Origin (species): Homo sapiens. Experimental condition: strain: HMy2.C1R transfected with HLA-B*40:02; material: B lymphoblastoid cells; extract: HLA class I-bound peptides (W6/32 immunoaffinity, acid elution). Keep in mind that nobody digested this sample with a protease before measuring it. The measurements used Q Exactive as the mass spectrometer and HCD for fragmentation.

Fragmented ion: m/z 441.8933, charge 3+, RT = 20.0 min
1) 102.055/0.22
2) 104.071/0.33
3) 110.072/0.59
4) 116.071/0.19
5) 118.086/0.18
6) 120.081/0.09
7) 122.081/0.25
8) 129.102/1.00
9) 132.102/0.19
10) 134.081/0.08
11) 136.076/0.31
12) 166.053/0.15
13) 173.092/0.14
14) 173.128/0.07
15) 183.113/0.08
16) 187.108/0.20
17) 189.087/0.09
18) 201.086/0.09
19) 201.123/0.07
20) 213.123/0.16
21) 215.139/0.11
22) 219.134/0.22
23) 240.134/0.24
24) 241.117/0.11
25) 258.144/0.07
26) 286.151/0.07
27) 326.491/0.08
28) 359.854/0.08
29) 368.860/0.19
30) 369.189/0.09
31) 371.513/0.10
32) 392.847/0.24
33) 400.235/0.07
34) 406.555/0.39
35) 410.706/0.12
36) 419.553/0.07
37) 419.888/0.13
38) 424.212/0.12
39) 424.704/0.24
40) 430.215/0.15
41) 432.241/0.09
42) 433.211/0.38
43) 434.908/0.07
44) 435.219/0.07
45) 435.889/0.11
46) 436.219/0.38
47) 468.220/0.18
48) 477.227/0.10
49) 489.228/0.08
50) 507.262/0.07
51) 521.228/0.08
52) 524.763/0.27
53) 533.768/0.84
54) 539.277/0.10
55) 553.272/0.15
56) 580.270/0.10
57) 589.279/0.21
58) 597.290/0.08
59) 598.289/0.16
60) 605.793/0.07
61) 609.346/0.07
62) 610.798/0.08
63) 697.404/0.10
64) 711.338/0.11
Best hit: KEPERAQEHSL
Probability correct: 90%
Elemental formula: C55H90N18O20; Precursor mass error: +0.1 ppm; Share of listed intensity explained: 35%; Bond coverage: 4 of 10; Protein: DENN domain-containing protein 2D (DENND2D, Q9H6A0); Position in protein: 34-44
Peaks accounted for:
132.102,y1
219.134,y2
533.768,y9^2+
598.289,y10^2+
258.144,b2
553.272,b9^2+
201.123,y2-H2O
524.763,y9-H2O^2+
589.279,y10-H2O^2+
240.134,b2-H2O
241.117,b2-NH3
435.889,p-H2O^3+
436.219,p-NH3^3+
711.338,PERAQE internal
102.055,E immonium
110.072,H immonium